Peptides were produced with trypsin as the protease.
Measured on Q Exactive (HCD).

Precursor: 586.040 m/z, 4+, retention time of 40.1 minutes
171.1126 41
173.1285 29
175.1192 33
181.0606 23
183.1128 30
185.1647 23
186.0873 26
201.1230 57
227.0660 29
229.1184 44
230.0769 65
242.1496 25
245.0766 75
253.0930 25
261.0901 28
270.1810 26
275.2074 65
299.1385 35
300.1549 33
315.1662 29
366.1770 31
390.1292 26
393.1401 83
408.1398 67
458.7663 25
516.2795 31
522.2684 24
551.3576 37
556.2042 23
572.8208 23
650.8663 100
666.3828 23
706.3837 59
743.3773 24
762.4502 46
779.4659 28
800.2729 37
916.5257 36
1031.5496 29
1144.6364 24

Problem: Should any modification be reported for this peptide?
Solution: Modifications to report: none.

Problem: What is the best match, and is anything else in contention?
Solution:
1) EDYYGGDLQGVLDHLDYLKK, firm

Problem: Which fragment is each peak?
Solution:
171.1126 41 unassigned
173.1285 29 unassigned
175.1192 33 unassigned
181.0606 23 unassigned
183.1128 30 unassigned
185.1647 23 unassigned
186.0873 26 QG internal
201.1230 57 DL-CO internal
227.0660 29 b2-H2O
229.1184 44 DL internal
230.0769 65 GGD internal
242.1496 25 LQ internal
245.0766 75 b2
253.0930 25 DH internal
261.0901 28 unassigned
270.1810 26 GVL internal
275.2074 65 y2
299.1385 35 unassigned
300.1549 33 unassigned
315.1662 29 unassigned
366.1770 31 LDH internal
390.1292 26 b3-H2O
393.1401 83 YGGD internal
408.1398 67 b3
458.7663 25 y7(2+)
516.2795 31 y8(2+)
522.2684 24 unassigned
551.3576 37 y4
556.2042 23 unassigned
572.8208 23 y9(2+)
650.8663 100 y11(2+)
666.3828 23 y5
706.3837 59 y12-NH3(2+)
743.3773 24 unassigned
762.4502 46 unassigned
779.4659 28 y6
800.2729 37 b7
916.5257 36 y7
1031.5496 29 y8
1144.6364 24 y9

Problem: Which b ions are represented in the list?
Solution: b2, b3 and b7.

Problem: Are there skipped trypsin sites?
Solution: 1 left uncut: after K19.

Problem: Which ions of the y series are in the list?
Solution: y2, y4, y5, y6, y7, y8, y9 and y11.